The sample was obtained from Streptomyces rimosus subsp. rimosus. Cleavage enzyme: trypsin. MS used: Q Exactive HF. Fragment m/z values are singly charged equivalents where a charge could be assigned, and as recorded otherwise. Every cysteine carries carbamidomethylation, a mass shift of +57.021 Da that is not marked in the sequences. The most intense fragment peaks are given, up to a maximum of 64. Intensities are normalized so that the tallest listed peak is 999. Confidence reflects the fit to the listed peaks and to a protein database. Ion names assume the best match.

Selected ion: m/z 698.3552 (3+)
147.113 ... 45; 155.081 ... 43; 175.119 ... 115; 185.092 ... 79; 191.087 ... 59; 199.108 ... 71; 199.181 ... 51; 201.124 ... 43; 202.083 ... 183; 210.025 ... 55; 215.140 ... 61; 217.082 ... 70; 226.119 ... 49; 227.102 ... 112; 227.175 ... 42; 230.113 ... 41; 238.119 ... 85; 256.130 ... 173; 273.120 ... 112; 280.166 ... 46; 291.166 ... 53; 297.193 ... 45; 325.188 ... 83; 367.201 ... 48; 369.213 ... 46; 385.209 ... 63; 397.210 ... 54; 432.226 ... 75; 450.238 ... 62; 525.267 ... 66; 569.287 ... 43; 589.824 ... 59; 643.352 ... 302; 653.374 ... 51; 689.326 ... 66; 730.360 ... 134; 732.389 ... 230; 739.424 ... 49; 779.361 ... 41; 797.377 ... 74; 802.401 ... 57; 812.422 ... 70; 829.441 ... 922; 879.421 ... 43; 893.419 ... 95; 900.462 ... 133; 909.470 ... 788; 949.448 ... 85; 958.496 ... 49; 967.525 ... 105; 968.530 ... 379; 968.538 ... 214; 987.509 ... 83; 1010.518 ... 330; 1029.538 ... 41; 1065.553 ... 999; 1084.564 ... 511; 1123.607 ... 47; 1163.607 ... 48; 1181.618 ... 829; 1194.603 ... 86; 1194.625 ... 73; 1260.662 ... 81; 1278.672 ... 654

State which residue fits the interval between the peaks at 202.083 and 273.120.
A gap of 71.037 fits alanine (A), residue mass 71.037.

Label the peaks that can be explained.
y1	147.11
y3	291.17
y8	732.39
y9	829.44
y11	987.51
y12	1084.56
y13	1181.62
y14	1278.67
b2	202.08
b3	273.12
y9-NH3	812.42
y13-H2O	1163.61
y14-H2O	1260.66
b9-H2O	797.38
internal PS	185.09
internal SI	201.12
internal SAP-H2O	238.12
internal SAP	256.13
internal APSI	369.21
internal PSIS	385.21
internal PPPSA	450.24

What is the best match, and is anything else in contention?
NSAPSISSAPPPSAPPASSVSGK, probability 99%

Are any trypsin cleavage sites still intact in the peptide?
None present.

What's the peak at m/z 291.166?
Assignment for m/z 291.166: y3, i.e. the last 3 residues (SGK), charge 1+.

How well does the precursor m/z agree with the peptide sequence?
Expected m/z 698.3552; deviation +0.1 ppm.